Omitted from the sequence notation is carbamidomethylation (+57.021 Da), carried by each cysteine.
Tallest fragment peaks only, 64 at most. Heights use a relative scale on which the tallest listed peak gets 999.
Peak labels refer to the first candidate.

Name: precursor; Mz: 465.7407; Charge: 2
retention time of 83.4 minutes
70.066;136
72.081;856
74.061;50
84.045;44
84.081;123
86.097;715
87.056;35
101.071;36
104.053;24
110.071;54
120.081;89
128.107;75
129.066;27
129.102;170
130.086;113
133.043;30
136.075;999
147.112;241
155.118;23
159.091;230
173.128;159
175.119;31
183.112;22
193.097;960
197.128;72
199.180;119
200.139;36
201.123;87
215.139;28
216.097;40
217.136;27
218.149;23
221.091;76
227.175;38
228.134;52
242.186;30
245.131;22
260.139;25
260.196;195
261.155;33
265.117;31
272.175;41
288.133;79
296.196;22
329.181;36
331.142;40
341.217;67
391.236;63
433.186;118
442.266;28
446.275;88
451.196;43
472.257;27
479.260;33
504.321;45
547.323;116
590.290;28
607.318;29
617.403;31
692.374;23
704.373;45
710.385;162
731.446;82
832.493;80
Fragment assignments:
- 147.11: y1+ +K
- 260.20: y2+ +L
- 446.28: y3+ +W
- 547.32: y4+ +T
- 710.39: y5+ +Y
- 221.09: b2+ +GY
- 129.10: y1-H2O+
- 130.09: y1-NH3+
- 242.19: y2-H2O+
- 692.37: y5-H2O+
- 193.10: a2+
- 260.14: TW-CO internal
- 265.12: YT internal
- 288.13: TW internal
- 433.19: YTW-H2O internal
- 451.20: YTW internal
- 74.06: imm T
- 84.08: imm K-NH3
- 86.10: imm L/I
- 136.08: imm Y
- 159.09: imm W
Leading candidate: GYYTWLK, probability 0.99
Mods: none
Molecular formula: C47H63N9O11
Monoisotopic mass: 929.4647 Da
Error: +2.3 ppm
Explained intensity: 61%
Cleavages seen: 5 of 6
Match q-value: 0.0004
From protein: Ezrin b (EZR, A0A671VIE1)
Residues: 127-133
Taxon: Sparus aurata
Observed mass: 929.467 Da
Residues whose order the peaks leave open: G1-Y2

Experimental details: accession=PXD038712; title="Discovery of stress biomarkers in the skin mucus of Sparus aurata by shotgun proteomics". The sample material stems from Sparus aurata. Sample details: material: skin mucus; treatment: hypoxia. The digesting enzyme was trypsin. Measured on Q Exactive.